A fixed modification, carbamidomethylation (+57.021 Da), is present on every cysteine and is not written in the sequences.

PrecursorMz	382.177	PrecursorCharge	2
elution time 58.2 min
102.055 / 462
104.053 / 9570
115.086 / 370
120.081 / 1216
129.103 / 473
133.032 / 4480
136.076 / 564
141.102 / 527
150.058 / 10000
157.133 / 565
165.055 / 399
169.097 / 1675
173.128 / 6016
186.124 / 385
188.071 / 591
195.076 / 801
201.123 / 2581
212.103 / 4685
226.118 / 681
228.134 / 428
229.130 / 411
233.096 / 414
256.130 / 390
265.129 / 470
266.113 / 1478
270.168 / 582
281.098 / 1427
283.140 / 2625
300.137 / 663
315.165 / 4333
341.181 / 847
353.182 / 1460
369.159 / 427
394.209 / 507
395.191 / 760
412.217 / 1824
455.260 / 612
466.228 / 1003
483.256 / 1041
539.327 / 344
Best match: SINPAMM
Certainty: near certain
Mods: none
Molecular formula: C31H54N8O10S2
Monoisotopic mass: 762.3404 Da
Explained intensity: 74%
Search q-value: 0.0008
From protein: TAR DNA-binding protein 43 (TARDBP, Q13148)
Location: 317-323
Organism: Homo sapiens
Cleavage: one end was not made by the enzyme
Marked peaks:
104.053  imm M
141.102  PA-CO internal
150.058  y1+
169.097  PA internal
173.128  a2+
201.123  b2+
212.103  NP internal
228.134  IN internal
281.098  y2+
283.140  NPA internal
300.137  PAM internal
315.165  b3+
394.209  b4-H2O+
395.191  b4-NH3+
412.217  b4+
455.260  a5+
466.228  b5-NH3+
483.256  b5+

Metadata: Organism: Homo sapiens. Experimental condition: material: prefrontal cortex, sarkosyl-insoluble filament extract; clinical group: FTLD-TDP type C; extract: sarkosyl-insoluble, chymotrypsin digest; fraction: 2. Protein cleavage by chymotrypsin. Which instrument and fragmentation? Q Exactive Plus and HCD.